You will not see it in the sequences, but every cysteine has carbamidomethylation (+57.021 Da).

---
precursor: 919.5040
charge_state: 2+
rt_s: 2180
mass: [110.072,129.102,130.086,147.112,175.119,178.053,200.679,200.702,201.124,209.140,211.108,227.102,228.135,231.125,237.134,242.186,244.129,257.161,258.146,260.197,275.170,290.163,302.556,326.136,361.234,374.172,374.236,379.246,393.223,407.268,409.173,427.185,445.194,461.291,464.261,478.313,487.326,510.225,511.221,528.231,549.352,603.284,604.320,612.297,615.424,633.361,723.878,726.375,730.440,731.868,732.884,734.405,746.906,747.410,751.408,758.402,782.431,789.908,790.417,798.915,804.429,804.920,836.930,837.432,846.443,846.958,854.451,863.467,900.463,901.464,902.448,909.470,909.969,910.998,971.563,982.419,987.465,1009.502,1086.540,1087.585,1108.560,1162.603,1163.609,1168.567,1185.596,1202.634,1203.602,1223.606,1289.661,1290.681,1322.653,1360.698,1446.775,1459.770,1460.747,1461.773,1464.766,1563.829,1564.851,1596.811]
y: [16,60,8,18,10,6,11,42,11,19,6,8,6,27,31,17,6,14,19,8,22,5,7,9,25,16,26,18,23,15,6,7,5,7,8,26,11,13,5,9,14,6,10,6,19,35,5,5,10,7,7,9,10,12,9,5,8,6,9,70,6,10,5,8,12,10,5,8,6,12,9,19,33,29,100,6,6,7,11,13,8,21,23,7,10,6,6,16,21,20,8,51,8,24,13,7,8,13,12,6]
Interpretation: LKHVASDEEVDKIVQK (confidence 99%)
Formula: C80H136N22O27
Calculated mass: 1836.9945 Da
Share of listed intensity explained: 52%
Order taken from the database: L1-K2
Ions assigned: {"y14++": 798.92, "y1-H2O": 129.10, "y12": 1360.70, "int(HV)": 237.13, "precursor-NH3++": 911.00, "b4": 478.31, "y3": 374.24, "b3-H2O": 361.23, "y13": 1459.77, "y2": 275.17, "y11": 1289.66, "y5": 615.42, "int(HV-CO)": 209.14, "y2-NH3": 258.15, "y1": 147.11, "b3": 379.25, "b2": 242.19, "b11": 1223.61, "H immonium": 110.07, "y2-H2O": 257.16, "b5": 549.35, "y9": 1087.59, "b14": 1563.83, "b15++": 846.44, "y4": 487.33, "y6": 730.44, "y10-NH3": 1185.60, "b7": 751.41, "y14-NH3++": 790.42, "y1-NH3": 130.09, "b13": 1464.77, "b13-H2O": 1446.78, "b14++": 782.43, "b15-H2O++": 837.43, "b10": 1108.56, "b9": 1009.50, "b13++": 732.88, "b4-NH3": 461.29, "y14-H2O++": 789.91, "b11-H2O++": 603.28, "y14": 1596.81, "int(DK)": 244.13, "y10": 1202.63, "int(VQ)": 228.14, "b11++": 612.30, "b13-H2O++": 723.88, "y15-NH3++": 854.45}
Probably co-isolated: EVDTTKGENKTPEFIK/2 at m/z 918.47, with y2 260.20, b4 445.19, y5 633.36, y6 734.41, y10 1162.60

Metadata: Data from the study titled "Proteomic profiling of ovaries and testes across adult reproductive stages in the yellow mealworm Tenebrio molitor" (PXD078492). The sample was sourced from Tenebrio molitor. Experimental condition: material: ovary; time: 1 days post-eclosion. The digestion used trypsin. Recorded with HCD fragmentation (instrument: Q Exactive HF).